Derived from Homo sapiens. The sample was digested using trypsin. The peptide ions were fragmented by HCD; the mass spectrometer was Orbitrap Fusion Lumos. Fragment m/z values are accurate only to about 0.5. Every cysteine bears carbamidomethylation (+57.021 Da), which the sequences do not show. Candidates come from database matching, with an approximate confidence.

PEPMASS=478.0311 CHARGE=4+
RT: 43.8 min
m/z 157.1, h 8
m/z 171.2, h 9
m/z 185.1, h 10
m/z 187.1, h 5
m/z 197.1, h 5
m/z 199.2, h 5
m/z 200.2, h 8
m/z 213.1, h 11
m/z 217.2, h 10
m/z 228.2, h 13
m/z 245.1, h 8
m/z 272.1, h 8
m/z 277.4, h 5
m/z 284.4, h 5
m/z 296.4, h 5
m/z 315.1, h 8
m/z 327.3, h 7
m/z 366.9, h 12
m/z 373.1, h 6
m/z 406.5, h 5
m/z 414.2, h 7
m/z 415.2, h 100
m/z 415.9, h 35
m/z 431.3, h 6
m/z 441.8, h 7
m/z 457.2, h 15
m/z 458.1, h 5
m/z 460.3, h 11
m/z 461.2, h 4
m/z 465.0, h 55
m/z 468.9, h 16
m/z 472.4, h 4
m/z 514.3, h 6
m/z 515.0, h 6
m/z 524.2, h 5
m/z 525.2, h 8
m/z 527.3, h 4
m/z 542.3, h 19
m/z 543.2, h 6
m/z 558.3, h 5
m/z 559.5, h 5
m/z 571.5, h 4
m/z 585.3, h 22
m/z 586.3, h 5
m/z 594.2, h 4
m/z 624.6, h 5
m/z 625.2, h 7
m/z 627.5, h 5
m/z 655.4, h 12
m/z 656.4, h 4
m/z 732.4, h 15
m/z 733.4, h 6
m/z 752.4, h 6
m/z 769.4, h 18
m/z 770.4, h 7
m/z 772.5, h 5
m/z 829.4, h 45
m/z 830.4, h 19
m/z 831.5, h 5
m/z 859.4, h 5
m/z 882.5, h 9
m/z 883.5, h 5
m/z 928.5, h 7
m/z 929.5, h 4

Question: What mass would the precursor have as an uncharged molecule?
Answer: Neutral mass: 1908.095 Da; formula: (m/z − 1.00728) × 4.

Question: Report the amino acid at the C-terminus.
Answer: R (arginine).

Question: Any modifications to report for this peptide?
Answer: No, nothing to report.

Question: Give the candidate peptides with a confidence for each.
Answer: KVGEQLNLVVPFQGKPR [near certain]

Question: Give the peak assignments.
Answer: y2+ +PR (272.1), y4+ +GK (457.2), y5+ +Q (585.3), y6+ +F (732.4), y6++ (366.9), y7+ +P (829.4), y7++ (415.2), y8+ +V (928.5), y8++ (465.0), b2+ +KV (228.2), b4+ +GE (414.2), b5+ +Q (542.3), b6+ +L (655.4), b7+ +N (769.4), b8+ +L (882.5), b8++ (441.8), y1-H2O+ (157.1), b5-H2O+ (524.2), b5-NH3+ (525.2), b7-NH3+ (752.4), a2+ (200.2), y4+ isotope (458.1), b5+ isotope (543.2), y5+ isotope (586.3), b6+ isotope (656.4), y6+ isotope (733.4), b7+ isotope (770.4), y7+ isotope (830.4), b8+ isotope (883.5), y8+ isotope (929.5)

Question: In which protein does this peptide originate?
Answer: Myosin-binding protein C, fast-type (MYBPC2, Q14324), residues 853 to 869.

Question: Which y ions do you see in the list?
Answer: y2, y4, y5, y6, y7 and y8.

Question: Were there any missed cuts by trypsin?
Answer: It contains 1, located after K1.